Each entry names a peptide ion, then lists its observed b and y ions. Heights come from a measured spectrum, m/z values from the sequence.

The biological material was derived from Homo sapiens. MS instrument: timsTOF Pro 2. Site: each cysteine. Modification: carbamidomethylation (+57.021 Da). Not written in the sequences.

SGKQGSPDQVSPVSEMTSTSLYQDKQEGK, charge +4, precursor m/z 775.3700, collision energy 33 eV
mass=379.177, height=57 <b(8)++>
mass=401.214, height=29 <b(4)>
mass=443.207, height=60 <b(9)++>
mass=458.236, height=40 <b(5)>
mass=461.235, height=24 <y(4)>
mass=492.741, height=93 <b(10)++>
mass=536.257, height=66 <b(11)++>
mass=545.268, height=47 <b(6)>
mass=554.785, height=50 <y(9)++>
mass=589.330, height=32 <y(5)>
mass=598.301, height=49 <y(10)++>
mass=634.318, height=43 <b(13)++>
mass=642.321, height=12 <b(7)>
mass=677.833, height=48 <b(14)++>
mass=692.341, height=34 <y(12)++>
mass=704.357, height=28 <y(6)>
mass=742.355, height=30 <b(15)++>
mass=742.865, height=7 <y(13)++>
mass=757.348, height=39 <b(8)>
mass=808.385, height=38 <y(14)++>
mass=832.416, height=14 <y(7)>
mass=858.399, height=14 <b(17)++>
mass=885.406, height=45 <b(9)>
mass=916.423, height=38 <y(16)++>
mass=965.957, height=26 <y(17)++>
mass=984.474, height=15 <b(10)>
mass=995.479, height=28 <y(8)>
mass=1014.483, height=100 <y(18)++>
mass=1052.497, height=34 <b(21)++>
mass=1057.999, height=38 <y(19)++>
mass=1071.506, height=26 <b(11)>
mass=1107.533, height=40 <y(20)++>
mass=1108.563, height=27 <y(9)>
mass=1171.563, height=21 <y(21)++>
mass=1195.595, height=27 <y(10)>
mass=1413.659, height=12 <y(26)++>
mass=1484.723, height=14 <y(13)>
mass=1615.763, height=37 <y(14)>

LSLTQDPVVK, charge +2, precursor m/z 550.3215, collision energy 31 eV
mass=201.123, height=18 <b(2)>
mass=246.181, height=5 <y(2)>
mass=415.255, height=14 <b(4)>
mass=442.302, height=60 <y(4)>
mass=543.314, height=11 <b(5)>
mass=557.329, height=16 <y(5)>
mass=658.341, height=17 <b(6)>
mass=685.388, height=37 <y(6)>
mass=755.393, height=13 <b(7)>
mass=786.436, height=100 <y(7)>
mass=854.462, height=4 <b(8)>
mass=899.520, height=30 <y(8)>
mass=953.530, height=9 <b(9)>
mass=986.552, height=65 <y(9)>

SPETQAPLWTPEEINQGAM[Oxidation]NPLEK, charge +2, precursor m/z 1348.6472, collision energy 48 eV
mass=486.292, height=100 <y(4)>
mass=614.278, height=34 <b(6)>
mass=824.415, height=31 <b(8)>
mass=875.429, height=53 <y(8)>
mass=1003.488, height=62 <y(9)>
mass=1010.494, height=68 <b(9)>
mass=1111.542, height=81 <b(10)>
mass=1585.753, height=16 <y(14)>

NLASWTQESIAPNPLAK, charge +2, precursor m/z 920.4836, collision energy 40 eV
mass=228.134, height=76 <b(2)>
mass=299.171, height=39 <b(3)>
mass=331.234, height=36 <y(3)>
mass=386.203, height=45 <b(4)>
mass=428.287, height=64 <y(4)>
mass=542.330, height=20 <y(5)>
mass=572.283, height=36 <b(5)>
mass=639.382, height=79 <y(6)>
mass=673.330, height=57 <b(6)>
mass=710.420, height=100 <y(7)>
mass=801.389, height=39 <b(7)>
mass=823.504, height=24 <y(8)>
mass=910.536, height=71 <y(9)>
mass=930.432, height=89 <b(8)>
mass=1017.464, height=43 <b(9)>
mass=1039.578, height=38 <y(10)>
mass=1130.548, height=36 <b(10)>
mass=1167.637, height=30 <y(11)>
mass=1201.585, height=52 <b(11)>
mass=1268.684, height=25 <y(12)>
mass=1412.680, height=8 <b(13)>
mass=1454.764, height=36 <y(13)>
mass=1541.796, height=20 <y(14)>

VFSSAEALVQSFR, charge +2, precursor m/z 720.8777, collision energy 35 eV
mass=247.144, height=54 <b(2)>
mass=334.176, height=45 <b(3)>
mass=409.219, height=63 <y(3)>
mass=421.208, height=25 <b(4)>
mass=492.245, height=40 <b(5)>
mass=537.278, height=82 <y(4)>
mass=621.288, height=31 <b(6)>
mass=636.346, height=76 <y(5)>
mass=692.325, height=7 <b(7)>
mass=749.430, height=45 <y(6)>
mass=805.409, height=32 <b(8)>
mass=820.468, height=100 <y(7)>
mass=904.477, height=19 <b(9)>
mass=949.510, height=54 <y(8)>
mass=1020.547, height=15 <y(9)>
mass=1032.536, height=29 <b(10)>
mass=1107.579, height=28 <y(10)>
mass=1194.611, height=49 <y(11)>
mass=1266.636, height=14 <b(12)>